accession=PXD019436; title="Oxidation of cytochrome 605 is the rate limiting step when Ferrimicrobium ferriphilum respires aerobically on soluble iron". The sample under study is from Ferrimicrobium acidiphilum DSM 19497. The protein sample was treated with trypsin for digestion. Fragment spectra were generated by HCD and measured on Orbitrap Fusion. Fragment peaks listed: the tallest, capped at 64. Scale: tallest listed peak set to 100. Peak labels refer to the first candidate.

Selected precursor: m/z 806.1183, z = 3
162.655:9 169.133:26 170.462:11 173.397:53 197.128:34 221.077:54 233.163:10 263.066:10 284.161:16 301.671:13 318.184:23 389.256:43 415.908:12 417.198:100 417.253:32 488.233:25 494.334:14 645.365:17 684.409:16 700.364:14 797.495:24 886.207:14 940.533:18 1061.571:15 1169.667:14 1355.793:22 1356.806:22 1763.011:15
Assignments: 169.133: VP-CO internal | 197.128: VP internal | 221.077: y2 | 233.163: a2 | 284.161: PVS internal | 318.184: b3 | 389.256: a4 | 417.198: y4 | 417.253: b4 | 488.233: y5 | 494.334: PAVLL internal | 645.365: PIYTVA internal | 684.409: b7 | 797.495: b8 | 1061.571: y10 | 1355.793: b14 | 1356.806: b14 isotope
First choice: LFGVPAVLLTSLGSPIYTVAPVSD [90%]
Modified residues: none
Mass error: +1.2 ppm
Share of listed intensity explained: 73%
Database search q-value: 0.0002
Neutral mass: 2415.333 Da
Order not shown by the fragments: L1-G3, P5-V7, L9-S14, P15-V19, P21-V22, S23-D24